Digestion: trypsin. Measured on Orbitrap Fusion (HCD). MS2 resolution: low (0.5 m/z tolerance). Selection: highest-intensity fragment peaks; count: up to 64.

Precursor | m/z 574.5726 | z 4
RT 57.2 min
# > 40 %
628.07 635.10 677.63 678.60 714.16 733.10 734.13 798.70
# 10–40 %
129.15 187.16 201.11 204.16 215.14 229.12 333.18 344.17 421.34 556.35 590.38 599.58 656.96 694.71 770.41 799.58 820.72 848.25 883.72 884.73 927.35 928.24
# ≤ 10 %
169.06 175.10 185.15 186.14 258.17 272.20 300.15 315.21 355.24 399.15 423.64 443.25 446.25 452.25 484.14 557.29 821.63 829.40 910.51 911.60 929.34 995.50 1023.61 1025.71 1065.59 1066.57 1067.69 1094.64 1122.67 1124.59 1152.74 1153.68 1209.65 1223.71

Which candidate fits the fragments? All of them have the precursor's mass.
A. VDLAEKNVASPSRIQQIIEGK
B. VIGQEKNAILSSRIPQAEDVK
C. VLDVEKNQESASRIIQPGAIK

Candidate A: VDLAEKNVASPSRIQQIIEGK. Matched b and y ions stand at 20 for A, 8 for B and 7 for C.

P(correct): 0.99
Annotation:
129.15 y(1)-H2O
186.14 y(2)-H2O
187.16 a(2) or y(2)-NH3
204.16 y(2)
215.14 b(2)
300.15 a(3)
315.21 y(3)-H2O
333.18 y(3)
344.17 y(6)^2
399.15 b(4)
423.64 y(11)^3
446.25 y(4)
590.38 y(16)^3
635.10 y(11)^2
656.96 y(18)^3
694.71 y(19)^3
714.16 y(13)^2
733.10 y(20)^3
770.41 b(7)
820.72 y(15)^2
884.73 y(16)^2
910.51 y(8)-H2O
1124.59 b(11)